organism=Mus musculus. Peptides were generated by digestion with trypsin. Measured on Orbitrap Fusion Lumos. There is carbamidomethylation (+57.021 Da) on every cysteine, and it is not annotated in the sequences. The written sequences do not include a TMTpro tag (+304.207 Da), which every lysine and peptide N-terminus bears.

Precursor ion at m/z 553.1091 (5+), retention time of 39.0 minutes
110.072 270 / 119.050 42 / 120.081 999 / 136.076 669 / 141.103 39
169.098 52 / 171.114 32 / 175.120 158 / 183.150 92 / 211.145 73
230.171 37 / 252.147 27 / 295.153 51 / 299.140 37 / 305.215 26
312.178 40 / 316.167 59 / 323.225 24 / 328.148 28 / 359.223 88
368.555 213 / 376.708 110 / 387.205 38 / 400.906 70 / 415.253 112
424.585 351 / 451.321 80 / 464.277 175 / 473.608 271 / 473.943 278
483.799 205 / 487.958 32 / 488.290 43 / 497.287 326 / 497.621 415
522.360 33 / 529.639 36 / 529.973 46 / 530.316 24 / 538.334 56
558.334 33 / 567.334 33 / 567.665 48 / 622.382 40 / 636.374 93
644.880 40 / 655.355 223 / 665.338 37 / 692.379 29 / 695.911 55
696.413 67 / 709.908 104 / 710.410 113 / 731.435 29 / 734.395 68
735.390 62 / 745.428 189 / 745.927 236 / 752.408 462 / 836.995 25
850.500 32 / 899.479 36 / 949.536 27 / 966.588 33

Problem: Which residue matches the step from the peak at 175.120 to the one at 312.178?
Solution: The spacing comes out at 137.058. That corresponds to histidine (H), residue mass 137.059.

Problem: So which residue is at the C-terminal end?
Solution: Arginine, i.e. R.

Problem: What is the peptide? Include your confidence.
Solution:
1. NKDHPAFAPLYFPTELHR (0.99)

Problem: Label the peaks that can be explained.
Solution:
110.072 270 imm. H / 119.050 42 none / 120.081 999 imm. F / 136.076 669 imm. Y / 141.103 39 int PA-CO
169.098 52 int PA / 171.114 32 none / 175.120 158 y1 / 183.150 92 int PL-CO / 211.145 73 int PL
230.171 37 none / 252.147 27 none / 295.153 51 y2-NH3 / 299.140 37 none / 305.215 26 cleaved tag
312.178 40 y2 / 316.167 59 int PAF / 323.225 24 none / 328.148 28 none / 359.223 88 none
368.555 213 b4(3+) / 376.708 110 y6(2+) / 387.205 38 int PAFA / 400.906 70 b5(3+) / 415.253 112 none
424.585 351 b6(3+) / 451.321 80 none / 464.277 175 none / 473.608 271 b7(3+) / 473.943 278 b7(3+) iso1
483.799 205 b3(2+) / 487.958 32 none / 488.290 43 none / 497.287 326 b8(3+) / 497.621 415 b8(3+) iso1
522.360 33 none / 529.639 36 b9(3+) / 529.973 46 b9(3+) iso1 / 530.316 24 none / 538.334 56 none
558.334 33 none / 567.334 33 b10(3+) / 567.665 48 b10(3+) iso1 / 622.382 40 none / 636.374 93 b6(2+)
644.880 40 none / 655.355 223 y5 / 665.338 37 none / 692.379 29 none / 695.911 55 none
696.413 67 none / 709.908 104 b7(2+) / 710.410 113 b7(2+) iso1 / 731.435 29 none / 734.395 68 y6-H2O
735.390 62 none / 745.428 189 b8(2+) / 745.927 236 b8(2+) iso1 / 752.408 462 y6 / 836.995 25 none
850.500 32 b10(2+) / 899.479 36 y7 / 949.536 27 none / 966.588 33 b3

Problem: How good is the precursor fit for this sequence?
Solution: m/z (calc) = 553.1072; error = +3.4 ppm.

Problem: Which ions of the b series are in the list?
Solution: b3, b4, b5, b6, b7, b8, b9 and b10.